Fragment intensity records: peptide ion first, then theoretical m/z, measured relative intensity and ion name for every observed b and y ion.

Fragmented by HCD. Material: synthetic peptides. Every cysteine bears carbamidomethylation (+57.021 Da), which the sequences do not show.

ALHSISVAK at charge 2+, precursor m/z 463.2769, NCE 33
#1 371.216[100] (y7^2+)
#2 604.366[70] (y6)
#3 147.113[52] (y1)
#4 218.150[43] (y2)
#5 741.425[34] (y7)
#6 322.187[33] (b3)
#7 404.250[21] (y4)
#8 609.336[17] (b6)
#9 409.219[16] (b4)
#10 517.334[16] (y5)
#11 427.758[11] (y8^2+)
#12 522.303[8] (b5)
#13 185.128[7] (b2)
#14 317.218[7] (y3)
#15 305.171[4] (b6^2+)
#16 708.404[4] (b7)

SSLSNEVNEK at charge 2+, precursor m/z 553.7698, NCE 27
#1 819.384[100] (y7)
#2 732.352[36] (y6)
#3 932.468[33] (y8)
#4 390.198[27] (y3)
#5 466.738[23] (y8^2+)
#6 175.071[21] (b2)
#7 489.267[16] (y4)
#8 618.309[13] (y5)
#9 375.187[10] (b4)
#10 288.155[9] (b3)
#11 147.113[8] (y1)
#12 276.155[7] (y2)
#13 510.254[3] (y9^2+)
#14 717.341[2] (b7)
#15 960.427[2] (b9)
#16 1019.500[2] (y9)
#17 831.384[1] (b8)

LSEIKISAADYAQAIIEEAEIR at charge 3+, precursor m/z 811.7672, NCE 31
#1 859.452[100] (y7)
#2 746.368[65] (y6)
#3 972.536[61] (y8)
#4 1028.562[42] (b10)
#5 1043.573[41] (y9)
#6 617.325[29] (y5)
#7 731.383[25] (b14^2+)
#8 288.203[20] (y2)
#9 488.283[19] (y4)
#10 631.835[17] (b12^2+)
#11 596.316[16] (b11^2+)
#12 695.864[15] (b13^2+)
#13 1171.632[15] (y10)
#14 175.119[14] (y1)
#15 514.785[14] (b10^2+)
#16 330.166[11] (b3)
#17 1262.663[11] (b12)
#18 417.246[10] (y3)
#19 684.429[10] (b6)
#20 1191.626[9] (b11)
#21 201.123[8] (b2)
#22 443.250[7] (b4)
#23 913.535[7] (b9)
#24 571.345[5] (b5)
#25 771.461[5] (b7)
#26 1242.669[5] (y11)
#27 586.320[4] (y10^2+)
#28 842.498[4] (b8)
#29 1461.758[4] (b14)
#30 430.230[3] (y7^2+)
#31 787.925[2] (b15^2+)
#32 1390.721[2] (b13)
#33 875.436[1] (y16^2+)

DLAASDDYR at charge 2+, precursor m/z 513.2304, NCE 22
#1 797.342[100] (y7)
#2 229.118[72] (b2)
#3 726.305[69] (y6)
#4 655.268[53] (y5)
#5 300.155[46] (b3)
#6 371.193[14] (b4)
#7 338.182[10] (y2)
#8 399.175[10] (y7^2+)
#9 568.236[10] (y4)
#10 453.209[3] (y3)
#11 458.225[3] (b5)
#12 455.717[2] (y8^2+)
#13 363.656[1] (y6^2+)

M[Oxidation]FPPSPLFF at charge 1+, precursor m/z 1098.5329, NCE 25
#1 804.429[100] (y7)
#2 523.292[10] (y4)
#3 576.249[8] (b5)
#4 933.454[7] (b8)
#5 786.385[6] (b7)
#6 392.164[4] (b3)
#7 707.376[3] (y6)
#8 295.111[2] (b2)
#9 313.155[2] (y2)
#10 951.497[1] (y8)

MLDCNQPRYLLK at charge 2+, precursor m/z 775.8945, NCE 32
#1 789.498[100] (y6)
#2 147.113[70] (y1)
#3 1306.657[57] (y10)
#4 260.197[44] (y2)
#5 245.132[35] (b2)
#6 596.319[35] (y9^2+)
#7 1291.592[30] (b10)
#8 653.832[28] (y10^2+)
#9 1031.600[27] (y8)
#10 360.159[26] (b3)
#11 710.374[24] (y11^2+)
#12 1191.630[24] (y9)
#13 1178.508[17] (b9)
#14 1404.676[17] (b11)
#15 917.557[15] (y7)
#16 589.758[13] (b9^2+)
#17 762.291[11] (b6)
#18 646.300[10] (b10^2+)
#19 508.226[9] (b8^2+)
#20 634.232[8] (b5)
#21 1419.741[7] (y11)
#22 373.281[6] (y3)
#23 536.344[6] (y4)
#24 1015.445[6] (b8)
#25 520.189[5] (b4)
#26 692.445[5] (y5)

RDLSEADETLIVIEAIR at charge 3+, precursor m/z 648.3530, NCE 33
#1 700.435[100] (y6)
#2 813.519[68] (y7)
#3 601.367[65] (y5)
#4 1130.532[38] (b10)
#5 1017.448[37] (b9)
#6 488.283[32] (y4)
#7 787.358[31] (b7)
#8 916.401[25] (b8)
#9 359.240[20] (y3)
#10 672.331[18] (b6)
#11 175.119[15] (y1)
#12 926.603[13] (y8)
#13 509.228[12] (b9^2+)
#14 1243.616[10] (b11)
#15 288.203[8] (y2)
#16 1027.651[6] (y9)
#17 472.251[4] (b4)
#18 385.219[3] (b3)
#19 458.704[3] (b8^2+)
#20 565.770[3] (b10^2+)
#21 622.312[3] (b11^2+)
#22 1342.685[3] (b12)
#23 301.187[2] (y5^2+)
#24 394.183[2] (b7^2+)
#25 272.135[1] (b2)
#26 350.721[1] (y6^2+)

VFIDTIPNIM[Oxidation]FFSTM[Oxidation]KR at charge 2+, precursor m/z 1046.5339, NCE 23
#1 1403.681[100] (y11)
#2 702.344[30] (y11^2+)
#3 576.303[28] (b5)
#4 689.387[21] (b6)
#5 809.410[14] (y13^2+)
#6 247.144[7] (b2)
#7 923.466[7] (y15^2+)
#8 1079.501[7] (y8)
#9 475.255[6] (b4)
#10 638.329[6] (y5)
#11 758.886[6] (y12^2+)
#12 175.119[5] (y1)
#13 360.228[5] (b3)
#14 866.923[5] (y14^2+)
#15 932.466[5] (y7)
#16 785.397[3] (y6)
#17 997.000[3] (y16^2+)
#18 1516.765[3] (y12)
#19 1192.585[2] (y9)
#20 1306.628[2] (y10)
#21 1732.840[2] (y14)

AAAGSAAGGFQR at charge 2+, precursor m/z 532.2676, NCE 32
#1 635.326[100] (y6)
#2 564.289[96] (y5)
#3 850.417[68] (y9)
#4 143.081[62] (b2)
#5 706.363[60] (y7)
#6 921.454[39] (y10)
#7 793.395[37] (y8)
#8 214.119[17] (b3)
#9 507.267[16] (y4)
#10 358.172[13] (b5)
#11 175.119[9] (y1)
#12 271.140[8] (b4)
#13 429.209[7] (b6)
#14 303.178[4] (y2)
#15 450.246[4] (y3)
#16 318.167[3] (y6^2+)
#17 353.685[2] (y7^2+)
#18 397.201[2] (y8^2+)
#19 461.230[2] (y10^2+)
#20 500.246[2] (b7)
#21 992.491[1] (y11)

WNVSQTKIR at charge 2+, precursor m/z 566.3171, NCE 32
#1 732.436[100] (y6)
#2 831.505[72] (y7)
#3 301.130[65] (b2)
#4 945.548[39] (y8)
#5 473.277[19] (y8^2+)
#6 645.404[18] (y5)
#7 175.119[17] (y1)
#8 517.346[16] (y4)
#9 416.256[12] (y7^2+)
#10 288.203[9] (y2)
#11 366.722[8] (y6^2+)
#12 400.198[8] (b3)
#13 416.298[3] (y3)
#14 479.261[2] (b8^2+)

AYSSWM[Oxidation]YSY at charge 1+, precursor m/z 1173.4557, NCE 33
#1 579.212[100] (y4)
#2 235.108[84] (b2)
#3 742.286[50] (b6)
#4 322.140[48] (b3)
#5 432.177[41] (y3)
#6 595.251[34] (b5)
#7 269.113[30] (y2)
#8 409.172[23] (b4)

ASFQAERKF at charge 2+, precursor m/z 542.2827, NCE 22
#1 463.248[100] (y7^2+)
#2 650.362[54] (y5)
#3 506.764[44] (y8^2+)
#4 459.743[42] (b8^2+)
#5 450.282[36] (y3)
#6 778.421[33] (y6)
#7 579.325[25] (y4)
#8 389.714[15] (y6^2+)
#9 434.203[15] (b4)
#10 634.283[14] (b6)
#11 790.384[12] (b7)
#12 505.241[10] (b5)
#13 925.489[10] (y7)
#14 294.181[8] (y2)
#15 159.076[6] (b2)
#16 166.086[5] (y1)
#17 918.479[5] (b8)
#18 306.145[4] (b3)